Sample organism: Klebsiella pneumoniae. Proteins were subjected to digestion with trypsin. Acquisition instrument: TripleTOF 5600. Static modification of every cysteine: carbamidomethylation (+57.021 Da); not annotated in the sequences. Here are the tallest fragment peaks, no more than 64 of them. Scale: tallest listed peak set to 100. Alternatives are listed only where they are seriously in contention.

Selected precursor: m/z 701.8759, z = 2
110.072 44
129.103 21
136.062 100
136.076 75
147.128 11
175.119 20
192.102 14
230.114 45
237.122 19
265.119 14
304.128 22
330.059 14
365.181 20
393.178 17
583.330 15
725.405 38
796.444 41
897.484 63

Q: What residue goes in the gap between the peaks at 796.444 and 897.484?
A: The separation is 101.040, consistent with threonine (T) at residue mass 101.048.

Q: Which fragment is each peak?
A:
mz,ion
110.072,immonium H
136.076,immonium Y
175.119,y1
230.114,int. TGA
237.122,a2
265.119,b2
304.128,b3-H2O
365.181,a4
393.178,b4
583.330,y5
725.405,y7
796.444,y8
897.484,y9

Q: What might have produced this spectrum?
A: YTGAITAAAGTIHR (prob. 0.99)

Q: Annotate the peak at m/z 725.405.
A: The signal at m/z 725.405 is annotated y7: the last 7 residues (AAGTIHR), charge 1+.

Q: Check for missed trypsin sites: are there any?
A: No missed sites.

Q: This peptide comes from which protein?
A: Small ribosomal subunit protein bS6 (rpsF, A6THB1), residues 25 to 38.